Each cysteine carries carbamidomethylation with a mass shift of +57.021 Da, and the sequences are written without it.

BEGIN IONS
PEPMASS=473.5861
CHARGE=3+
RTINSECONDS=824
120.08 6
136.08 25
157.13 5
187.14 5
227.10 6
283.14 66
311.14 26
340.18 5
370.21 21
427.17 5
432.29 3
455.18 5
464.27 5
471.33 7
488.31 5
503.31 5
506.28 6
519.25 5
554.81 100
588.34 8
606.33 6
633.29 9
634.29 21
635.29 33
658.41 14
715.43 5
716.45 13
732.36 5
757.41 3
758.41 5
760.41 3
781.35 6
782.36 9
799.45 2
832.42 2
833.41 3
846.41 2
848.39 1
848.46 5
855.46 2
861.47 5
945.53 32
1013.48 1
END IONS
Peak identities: 120.08 (F immonium), 136.08 (Y immonium), 283.14 (a2), 311.14 (b2), 432.29 (y4), 503.31 (y5), 506.28 (y10²⁺), 554.81 (y11²⁺), 855.46 (y8)
Assignment: YFPGVSHQAALTK (fairly confident)
Elemental formula: C66H99N17O18
Mass error: +0.8 ppm
Bonds covered: 5 of 12
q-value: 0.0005
Order not shown by the fragments: Y1-F2, G4-V5, S6-Q8, A10-K13

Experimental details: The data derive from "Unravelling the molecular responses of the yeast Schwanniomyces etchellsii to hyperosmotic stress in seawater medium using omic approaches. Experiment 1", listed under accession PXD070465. Sample conditions: organism: Schwanniomyces etchellsii; strain: CECT 11406; material: yeast cells. Protein cleavage by trypsin. Analysis was carried out on TripleTOF 6600+.